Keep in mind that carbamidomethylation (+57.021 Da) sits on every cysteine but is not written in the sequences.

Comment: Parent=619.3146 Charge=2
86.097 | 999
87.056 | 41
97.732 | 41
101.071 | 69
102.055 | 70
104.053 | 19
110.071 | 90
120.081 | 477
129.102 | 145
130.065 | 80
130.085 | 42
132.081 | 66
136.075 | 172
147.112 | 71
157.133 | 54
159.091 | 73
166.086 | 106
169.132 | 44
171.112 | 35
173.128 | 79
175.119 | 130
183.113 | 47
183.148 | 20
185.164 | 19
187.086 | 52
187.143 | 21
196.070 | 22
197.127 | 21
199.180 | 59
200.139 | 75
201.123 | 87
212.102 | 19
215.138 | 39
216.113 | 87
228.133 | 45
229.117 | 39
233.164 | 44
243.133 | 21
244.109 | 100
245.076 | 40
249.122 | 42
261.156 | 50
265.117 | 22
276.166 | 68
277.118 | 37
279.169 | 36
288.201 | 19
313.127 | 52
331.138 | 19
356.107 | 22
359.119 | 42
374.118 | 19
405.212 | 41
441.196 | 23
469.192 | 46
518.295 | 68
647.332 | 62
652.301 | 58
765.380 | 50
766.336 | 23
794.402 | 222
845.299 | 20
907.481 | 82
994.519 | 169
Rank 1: GWSIFELETR (prob. 99%)
Modified residues: none
Calculated mass: 1236.6139 Da
Matched intensity: 61%
Protein: Interleukin-1 receptor accessory protein-like 1 (Il1rapl1, P59823)
Residues: 485-494
Organism: Mus musculus
Fragment ions: L/I immonium 86.097, E immonium 102.055, F immonium 120.081, W immonium 159.091, internal-SI-28 173.128, y1 175.119, internal-SI-18 183.113, internal-SI 201.123, internal-EL-28 215.138, a2 216.113, internal-EL 243.133, b2 244.109, internal-FE-28 249.122, y2 276.166, internal-FE 277.118, b3-18 313.127, b3 331.138, y3 405.212, y4 518.295, y5 647.332, y6 794.402, y7 907.481, y8 994.519

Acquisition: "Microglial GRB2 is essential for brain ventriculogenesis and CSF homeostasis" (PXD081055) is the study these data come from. The sample is from Mus musculus. Sample details: material: whole brain; genotype: microglia-specific Grb2 knockout (Cx3cr1-Cre Grb2 fl/fl); health: hydrocephalus. Digestion of the proteins employed trypsin. Acquisition details: instrument Q Exactive Plus, fragmentation HCD.